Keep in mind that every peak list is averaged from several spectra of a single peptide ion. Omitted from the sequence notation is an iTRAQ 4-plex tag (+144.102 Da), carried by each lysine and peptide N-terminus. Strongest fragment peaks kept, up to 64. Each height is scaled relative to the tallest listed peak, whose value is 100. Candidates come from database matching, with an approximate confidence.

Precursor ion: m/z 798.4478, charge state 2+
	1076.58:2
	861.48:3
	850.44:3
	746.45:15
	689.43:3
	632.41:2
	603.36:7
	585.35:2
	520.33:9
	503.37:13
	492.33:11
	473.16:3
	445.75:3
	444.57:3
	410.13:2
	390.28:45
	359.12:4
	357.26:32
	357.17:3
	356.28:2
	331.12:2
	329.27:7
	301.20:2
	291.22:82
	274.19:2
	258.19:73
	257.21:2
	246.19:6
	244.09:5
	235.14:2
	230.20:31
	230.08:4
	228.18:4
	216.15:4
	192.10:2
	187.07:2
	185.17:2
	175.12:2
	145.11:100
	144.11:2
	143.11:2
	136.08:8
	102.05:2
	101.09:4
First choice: LVYTNDGGEIVK (confident, 99%)
Mods: only the fixed ones | Elemental formula: C66[13C]6H118N16[15N]2O22 | Monoisotopic mass: 1594.8810 Da | Share of listed intensity explained: 90% | Bonds covered: 10 of 11 | Protein: Ferredoxin--NADP reductase, leaf isozyme 1, chloroplastic (LFNR1, Q9FKW6) | Location: 164-175 | Organism: Arabidopsis thaliana
Labelled peaks:
* 102.05 = imm(E)
* 136.08 = imm(Y)
* 145.11 = whole tag
* 187.07 = internal GE
* 230.08 = internal ND
* 230.20 = a1
* 244.09 = internal GGE
* 258.19 = b1
* 274.19 = y1-NH3
* 291.22 = y1
* 329.27 = a2
* 331.12 = internal TND
* 357.17 = internal GGEI
* 357.26 = b2
* 359.12 = internal DGGE
* 390.28 = y2
* 492.33 = a3
* 503.37 = y3
* 520.33 = b3
* 603.36 = b4-H2O
* 632.41 = y4
* 689.43 = y5
* 746.45 = y6
* 850.44 = b6
* 861.48 = y7

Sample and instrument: The sample comes from Arabidopsis thaliana. Peptides were fragmented with HCD.